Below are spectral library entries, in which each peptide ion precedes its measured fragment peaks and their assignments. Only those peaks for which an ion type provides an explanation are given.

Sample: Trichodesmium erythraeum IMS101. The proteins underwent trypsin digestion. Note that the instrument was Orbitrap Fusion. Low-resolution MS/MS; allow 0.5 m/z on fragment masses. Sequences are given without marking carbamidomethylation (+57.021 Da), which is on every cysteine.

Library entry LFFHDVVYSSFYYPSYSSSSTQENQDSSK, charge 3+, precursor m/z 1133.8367
136.05 100 Imm-Y
147.09 10 y1
233.10 10 a2
261.15 12 b2
321.21 14 y3
408.17 15 b3
418.17 9 y4-H2O
436.18 24 y4
545.27 10 b4
546.24 17 y5-H2O
660.29 45 b5
678.25 35 y6
679.30 20 y6 13C
753.33 10 b12^2
759.35 56 b6
760.37 19 b6 13C
807.36 20 y7
830.45 11 a7
858.39 73 b7
866.32 12 y16^2
935.35 12 y8
1021.52 28 b8
1022.52 19 b8 13C
1036.40 21 y9
1037.42 9 y9 13C
1123.47 17 y10
1177.54 22 b10-H2O
1193.47 14 y11-NH3
1210.46 24 y11
1211.46 11 y11 13C
1297.51 21 y12
1298.60 11 y12 13C
1384.51 17 y13
1385.49 15 y13 13C
1731.77 10 y16
1732.79 9 y16 13C
Match probability: 0.99

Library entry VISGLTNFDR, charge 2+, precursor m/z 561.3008
157.17 17 y1-H2O
175.16 19 y1
185.15 47 a2
213.16 10 b2
357.21 5 b4
420.15 3 y3-NH3
437.20 4 y3
534.24 4 y4-NH3
551.23 10 y4
635.22 3 y5-NH3
652.27 14 y5
653.27 5 y5 13C
765.36 7 y6
766.42 3 y6 13C
804.40 10 y7-H2O or a8
805.37 10 y7-NH3
806.46 6 y7-NH3 13C
822.38 15 y7
823.44 7 y7 13C
891.45 5 y8-H2O
892.38 8 y8-NH3
893.41 3 y8-NH3 13C
909.39 100 y8
910.40 42 y8 13C
1022.51 7 y9
1023.54 3 y9 13C
Match probability: 0.99

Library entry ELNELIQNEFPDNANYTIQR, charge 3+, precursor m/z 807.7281
175.09 13 y1
225.12 11 b2-H2O
243.09 17 b2
286.11 10 y2-NH3
339.13 18 b3-H2O
357.14 35 b3
358.13 10 b3 13C
416.28 16 y3
468.18 25 b4-H2O
486.17 14 b4
517.30 21 y4
581.26 17 b5-H2O
596.25 19 y10^2
599.29 23 b5
600.28 12 b5 13C
680.37 29 y5
681.29 13 y5 13C
684.33 11 a6
695.32 9 b6-NH3
712.39 17 b6
713.35 9 b6 13C
794.37 43 y6
795.42 17 y6 13C
840.42 8 b7
865.41 24 y7
866.40 13 y7 13C
979.53 32 y8
980.44 22 y8 13C
1077.44 9 y9-NH3
1083.49 9 b9
1094.47 19 y9
1095.48 15 y9 13C
1191.51 100 y10
Match probability: 0.99

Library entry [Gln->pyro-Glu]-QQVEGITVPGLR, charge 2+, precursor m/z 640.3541
175.20 11 y1
240.11 31 b2
311.19 19 a3
327.17 15 y3-H2O
339.14 40 b3
345.17 22 y3
424.21 7 y4-H2O
440.19 6 a4
442.25 100 y4
468.23 15 b4
508.26 6 b5-NH3
523.22 5 y5-H2O
525.23 14 b5
541.42 17 y5
542.33 5 y5 13C
631.30 5 p-H2O^2
642.37 77 y6
643.39 16 y6 13C
755.45 13 y7
756.36 8 y7 13C
812.48 66 y8
813.50 24 y8 13C
923.51 8 y9-H2O
941.52 23 y9
942.55 9 y9 13C
1040.63 6 y10
Match probability: 0.99

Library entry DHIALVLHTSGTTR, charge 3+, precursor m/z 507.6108
157.14 9 y1-H2O
175.16 16 y1
225.17 25 a2
235.12 18 b2-H2O
253.14 98 b2
366.22 29 b3
371.17 38 y7-H2O^2
377.15 7 y3
380.22 20 y7^2
419.22 7 b4-H2O
434.21 16 y4
436.76 18 y8^2
437.22 27 b4
438.21 10 b4 13C
486.27 7 y9^2
503.32 6 y5-H2O
521.33 52 y5
522.30 15 y5 13C
550.31 31 b5
551.31 13 b5 13C
578.30 21 y11^2
604.28 13 y6-H2O
622.32 100 y6
649.31 22 b6
759.35 67 y7
760.33 21 y7 13C
762.42 12 b7
763.41 7 b7 13C
872.43 36 y8
873.43 22 y8 13C
971.49 12 y9
Match probability: 0.99